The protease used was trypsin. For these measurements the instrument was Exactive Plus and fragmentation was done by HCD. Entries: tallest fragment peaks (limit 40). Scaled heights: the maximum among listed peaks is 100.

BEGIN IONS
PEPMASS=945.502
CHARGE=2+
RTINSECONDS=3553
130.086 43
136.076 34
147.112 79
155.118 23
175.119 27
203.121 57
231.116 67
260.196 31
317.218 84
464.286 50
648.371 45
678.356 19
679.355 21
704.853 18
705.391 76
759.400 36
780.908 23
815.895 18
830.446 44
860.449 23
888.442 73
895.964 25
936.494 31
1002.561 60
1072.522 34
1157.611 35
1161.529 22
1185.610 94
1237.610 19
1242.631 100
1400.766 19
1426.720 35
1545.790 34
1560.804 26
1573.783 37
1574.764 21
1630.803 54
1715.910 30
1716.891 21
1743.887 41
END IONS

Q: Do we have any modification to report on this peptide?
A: Yes, report carbamidomethylation on C4.

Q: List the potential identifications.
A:
1. VMVC(+57.02)LREPSLGPSFGIK (confidence 0.99)

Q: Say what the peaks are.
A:
* 147.112 = y(1)
* 260.196 = y(2)
* 317.218 = y(3)
* 464.286 = y(4)
* 648.371 = y(6)
* 705.391 = y(7)
* 1002.561 = y(10)
* 1560.804 = y(14)
* 780.908 = y(14)++
* 830.446 = y(15)++
* 895.964 = y(16)++
* 231.116 = b(2)
* 759.400 = b(6)
* 888.442 = b(7)
* 1072.522 = b(9)
* 1185.610 = b(10)
* 1242.631 = b(11)
* 1426.720 = b(13)
* 1573.783 = b(14)
* 1630.803 = b(15)
* 1743.887 = b(16)
* 130.086 = y(1)-NH3
* 704.853 = b(13)-H2O++
* 203.121 = a(2)
* 860.449 = a(7)
* 1157.611 = a(10)
* 1545.790 = a(14)
* 936.494 = p-H2O++